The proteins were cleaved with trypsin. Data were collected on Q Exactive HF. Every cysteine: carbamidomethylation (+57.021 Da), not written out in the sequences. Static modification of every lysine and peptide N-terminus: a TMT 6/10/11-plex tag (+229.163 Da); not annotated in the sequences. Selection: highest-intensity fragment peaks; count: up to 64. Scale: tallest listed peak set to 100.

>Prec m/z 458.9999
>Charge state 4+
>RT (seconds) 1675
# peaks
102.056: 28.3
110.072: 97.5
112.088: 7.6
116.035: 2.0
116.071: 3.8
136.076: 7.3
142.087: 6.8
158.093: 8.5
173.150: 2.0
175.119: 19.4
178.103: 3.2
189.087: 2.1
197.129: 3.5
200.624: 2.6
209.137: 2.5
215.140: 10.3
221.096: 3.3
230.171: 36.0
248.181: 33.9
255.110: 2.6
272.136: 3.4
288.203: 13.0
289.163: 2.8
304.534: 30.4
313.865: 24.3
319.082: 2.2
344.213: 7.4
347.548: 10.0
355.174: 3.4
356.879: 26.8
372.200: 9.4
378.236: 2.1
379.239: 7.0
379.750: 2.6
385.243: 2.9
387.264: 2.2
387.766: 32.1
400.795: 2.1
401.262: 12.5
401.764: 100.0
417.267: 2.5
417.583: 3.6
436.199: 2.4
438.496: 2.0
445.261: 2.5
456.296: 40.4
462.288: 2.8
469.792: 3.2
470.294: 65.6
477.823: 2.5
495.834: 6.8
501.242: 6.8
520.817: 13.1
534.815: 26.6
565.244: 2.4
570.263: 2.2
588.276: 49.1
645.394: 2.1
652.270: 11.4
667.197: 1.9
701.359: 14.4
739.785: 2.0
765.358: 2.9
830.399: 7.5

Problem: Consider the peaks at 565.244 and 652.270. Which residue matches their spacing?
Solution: That is a gap of 87.026, so it matches serine (S) (residue mass 87.032).

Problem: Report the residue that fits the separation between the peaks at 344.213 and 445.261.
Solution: Gap: 101.048 | Match: threonine (T) | Residue mass: 101.048

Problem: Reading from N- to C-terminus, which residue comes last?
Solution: Arginine (R)

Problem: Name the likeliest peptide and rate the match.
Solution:
#1 NTKHEISEM(+15.99)NR [secure]

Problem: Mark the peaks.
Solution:
175.119	y1
289.163	y2
436.199	y3
565.244	y4
652.270	y5
765.358	y6
344.213	b1
445.261	b2
401.764	b3^2+
470.294	b4^2+
313.865	b4^3+
534.815	b5^2+
356.879	b5^3+
158.093	y1-NH3
272.136	y2-NH3
372.200	y3-CH4SO
501.242	y4-CH4SO
588.276	y5-CH4SO
701.359	y6-CH4SO
830.399	y7-CH4SO
417.267	a2
102.056	immonium E
110.072	immonium H
112.088	immonium R-NH3
230.171	tag ion

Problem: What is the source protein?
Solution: Keratin, type II cytoskeletal 5 (Krt5, Q922U2), residues 375 to 385 (shared; other genes: 1).

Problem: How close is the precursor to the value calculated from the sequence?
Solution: That is an error of +4.8 ppm, since the calculated m/z is 458.9977.